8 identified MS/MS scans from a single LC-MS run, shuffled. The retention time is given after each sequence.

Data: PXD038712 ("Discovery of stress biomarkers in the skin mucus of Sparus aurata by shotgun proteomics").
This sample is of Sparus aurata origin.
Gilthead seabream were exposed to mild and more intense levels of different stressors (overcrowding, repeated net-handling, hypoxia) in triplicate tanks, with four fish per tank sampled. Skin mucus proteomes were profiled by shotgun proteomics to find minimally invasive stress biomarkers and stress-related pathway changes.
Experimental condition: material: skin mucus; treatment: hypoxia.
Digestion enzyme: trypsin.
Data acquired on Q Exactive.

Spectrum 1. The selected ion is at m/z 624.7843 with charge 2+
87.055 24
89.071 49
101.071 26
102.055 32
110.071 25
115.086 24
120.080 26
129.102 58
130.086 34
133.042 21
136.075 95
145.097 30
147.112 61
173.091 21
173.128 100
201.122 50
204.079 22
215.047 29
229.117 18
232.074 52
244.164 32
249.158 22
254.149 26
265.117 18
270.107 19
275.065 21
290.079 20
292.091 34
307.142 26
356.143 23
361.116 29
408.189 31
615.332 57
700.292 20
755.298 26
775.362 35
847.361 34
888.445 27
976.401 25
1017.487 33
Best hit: AC(cam)ELC(cam)PEELK
Confidence in the match: 99%
Runners-up: none close
Assigned peaks: imm(E) (102.06), y1-H2O (129.10), y1-NH3 (130.09), imm(C(cam)) (133.04), y1 (147.11), a2 (204.08), b2 (232.07), int PEE (356.14), b3 (361.12), y5 (615.33), y6 (775.36), y7 (888.45), y8 (1017.49)
RT: 52.4 min

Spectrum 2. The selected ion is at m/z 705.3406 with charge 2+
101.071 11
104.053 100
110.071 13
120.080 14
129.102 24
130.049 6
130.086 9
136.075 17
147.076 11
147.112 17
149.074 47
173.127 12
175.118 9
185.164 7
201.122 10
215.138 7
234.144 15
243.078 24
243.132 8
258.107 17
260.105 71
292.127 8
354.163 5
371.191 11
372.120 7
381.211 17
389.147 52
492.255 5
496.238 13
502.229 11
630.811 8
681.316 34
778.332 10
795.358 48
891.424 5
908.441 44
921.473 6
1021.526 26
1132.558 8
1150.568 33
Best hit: MQELLNGQDFSK
Confidence in the match: 99%
Runners-up: none close
Assigned peaks: imm(Q) (101.07), imm(M) (104.05), imm(F) (120.08), y1-H2O (129.10), y1-NH3 (130.09), y1 (147.11), int EL-CO (215.14), y2 (234.14), b2-NH3 (243.08), int EL (243.13), int QE (258.11), b2 (260.11), int QEL (371.19), b3-NH3 (372.12), y3 (381.21), b3 (389.15), y4 (496.24), b4 (502.23), y11-H2O^2+ (630.81), y6 (681.32), y7-NH3 (778.33), y7 (795.36), y8-NH3 (891.42), y8 (908.44), y9 (1021.53), y10-H2O (1132.56), y10 (1150.57)
RT: 74.0 min

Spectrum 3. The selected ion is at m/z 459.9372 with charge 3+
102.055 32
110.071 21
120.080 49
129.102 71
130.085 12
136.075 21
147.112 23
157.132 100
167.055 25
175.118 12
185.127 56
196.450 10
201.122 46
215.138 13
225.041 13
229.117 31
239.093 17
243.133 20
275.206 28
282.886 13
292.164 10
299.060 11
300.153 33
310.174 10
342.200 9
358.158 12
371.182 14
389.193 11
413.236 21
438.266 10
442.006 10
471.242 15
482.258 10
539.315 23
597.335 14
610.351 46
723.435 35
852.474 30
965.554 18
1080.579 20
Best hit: LALDIEIATYKK
Confidence in the match: 99%
Runners-up: none close
Assigned peaks: imm(E) (102.06), y1-H2O (129.10), y1-NH3 (130.09), imm(Y) (136.08), y1 (147.11), a2 (157.13), b2 (185.13), int LD-CO (201.12), int IE-CO (215.14), int LD (229.12), int IE (243.13), y2 (275.21), int YK (292.16), int ALD (300.15), int LDI (342.20), int DIE (358.16), b4 (413.24), y3 (438.27), int LDIE (471.24), y4 (539.32), y10^2+ (597.34), y5 (610.35), y6 (723.44), y7 (852.47), y8 (965.55), y9 (1080.58)
RT: 157.6 min

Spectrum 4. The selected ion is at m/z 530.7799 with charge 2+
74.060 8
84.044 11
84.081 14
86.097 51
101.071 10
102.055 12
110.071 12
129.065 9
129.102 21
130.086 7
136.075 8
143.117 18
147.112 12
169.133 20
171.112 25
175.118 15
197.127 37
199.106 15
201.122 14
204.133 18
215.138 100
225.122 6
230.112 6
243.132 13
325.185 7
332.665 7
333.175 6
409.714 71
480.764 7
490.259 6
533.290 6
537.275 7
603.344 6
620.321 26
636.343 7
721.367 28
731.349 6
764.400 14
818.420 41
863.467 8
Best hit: EIPTSSLEGK
Confidence in the match: 99%
Runners-up: none close
Assigned peaks: imm(T) (74.06), imm(E-H2O) (84.04), imm(K-NH3) (84.08), imm(L/I) (86.10), a1 (102.06), y1-H2O (129.10), y1-NH3 (130.09), y1 (147.11), int PT-CO (171.11), int PT (199.11), int SL (201.12), y2 (204.13), a2 (215.14), b2-H2O (225.12), b2 (243.13), y3 (333.18), y8^2+ (409.71), y5 (533.29), y6 (620.32), y7 (721.37), y8 (818.42)
RT: 37.5 min

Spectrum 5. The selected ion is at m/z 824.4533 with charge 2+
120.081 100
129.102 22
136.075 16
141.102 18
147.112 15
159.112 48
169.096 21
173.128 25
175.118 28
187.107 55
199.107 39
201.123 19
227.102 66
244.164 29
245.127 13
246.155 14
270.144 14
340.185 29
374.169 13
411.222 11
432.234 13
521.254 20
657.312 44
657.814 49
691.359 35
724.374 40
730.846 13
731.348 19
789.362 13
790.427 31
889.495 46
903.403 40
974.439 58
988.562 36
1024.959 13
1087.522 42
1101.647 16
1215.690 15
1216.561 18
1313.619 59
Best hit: APTYNLVVVGLSGTEK
Confidence in the match: 99%
Runners-up: none close
Assigned peaks: y1-H2O (129.10), imm(Y) (136.08), a2 (141.10), y1 (147.11), b2 (169.10), b3 (270.14), y5 (521.25), y7 (691.36), y8 (790.43), y9 (889.50), y10 (988.56), y11 (1101.65), y12 (1215.69)
Probable second peptide in the scan: SVFPELANNNEWAR, 2+, precursor 823.90. Ions: y1 (175.12), b2 (187.11), y2 (246.16), y3 (432.23), y6 (789.36), y7 (903.40), y8 (974.44), y9 (1087.52), y10 (1216.56), y11 (1313.62)
RT: 110.0 min

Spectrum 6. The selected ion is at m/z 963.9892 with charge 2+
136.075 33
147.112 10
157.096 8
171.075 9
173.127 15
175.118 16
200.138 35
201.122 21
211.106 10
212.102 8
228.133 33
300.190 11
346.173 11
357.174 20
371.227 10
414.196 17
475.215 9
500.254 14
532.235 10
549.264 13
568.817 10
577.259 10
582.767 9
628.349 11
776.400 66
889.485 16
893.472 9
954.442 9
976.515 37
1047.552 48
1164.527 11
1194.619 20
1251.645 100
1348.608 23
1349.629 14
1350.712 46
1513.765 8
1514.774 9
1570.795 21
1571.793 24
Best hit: NLEGYVGFASLPNQVYR
Confidence in the match: 99%
Runners-up: none close
Assigned peaks: imm(Y) (136.08), int VG (157.10), int SL-CO (173.13), y1 (175.12), a2 (200.14), int SL (201.12), b2-NH3 (211.11), int PN (212.10), b2 (228.13), b3 (357.17), b4 (414.20), a5 (549.26), b5 (577.26), y6 (776.40), y7 (889.49), y8 (976.52), y9 (1047.55), y10 (1194.62), y11 (1251.65), y12 (1350.71), y13 (1513.77), y13 13C (1514.77), y14 (1570.80), y14 13C (1571.79)
RT: 129.9 min

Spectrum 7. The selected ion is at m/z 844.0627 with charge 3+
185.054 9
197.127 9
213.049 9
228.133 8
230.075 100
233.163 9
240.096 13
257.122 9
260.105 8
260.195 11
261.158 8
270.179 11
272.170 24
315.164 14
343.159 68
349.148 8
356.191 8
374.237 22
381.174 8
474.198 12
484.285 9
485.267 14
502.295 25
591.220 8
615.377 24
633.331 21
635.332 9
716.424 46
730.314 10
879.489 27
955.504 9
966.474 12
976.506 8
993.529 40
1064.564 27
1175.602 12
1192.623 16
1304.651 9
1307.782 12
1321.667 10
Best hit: DNLMQQSFNMEQANYTIQNLK
Confidence in the match: 99%
Runners-up: none close
Assigned peaks: b2-NH3 (213.05), int NL (228.13), b2 (230.08), int QQ (257.12), int MQ (260.11), y2 (260.20), a3 (315.16), b3 (343.16), int SFN (349.15), int IQN (356.19), y3 (374.24), b4 (474.20), y4-H2O (484.29), y4-NH3 (485.27), y4 (502.30), y5 (615.38), y6 (716.42), b6 (730.31), y7 (879.49), y8-NH3 (976.51), y8 (993.53), y9 (1064.56), y10-NH3 (1175.60), y10 (1192.62), y11 (1321.67)
RT: 138.6 min

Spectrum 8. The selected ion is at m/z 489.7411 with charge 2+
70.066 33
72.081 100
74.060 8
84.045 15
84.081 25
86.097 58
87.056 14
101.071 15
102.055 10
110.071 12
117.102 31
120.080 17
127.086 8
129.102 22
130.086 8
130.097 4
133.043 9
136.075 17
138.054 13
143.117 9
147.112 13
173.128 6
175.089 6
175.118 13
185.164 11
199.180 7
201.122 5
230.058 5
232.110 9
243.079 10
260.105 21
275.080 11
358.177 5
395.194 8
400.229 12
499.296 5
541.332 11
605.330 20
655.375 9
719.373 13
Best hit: VC(cam)NPIM(ox)TK
Confidence in the match: 99%
Runners-up: none close
Assigned peaks: imm(P) (70.07), imm(V) (72.08), imm(T) (74.06), imm(K-NH3) (84.08), imm(L/I) (86.10), imm(N) (87.06), y1-H2O (129.10), y1-NH3 (130.09), imm(C(cam)) (133.04), y1 (147.11), a2 (232.11), b2 (260.11), int C(cam)N (275.08), int PIM(ox) (358.18), y3 (395.19), y5-CH4SO (541.33), y5 (605.33), y6-CH4SO (655.38), y6 (719.37)
RT: 25.5 min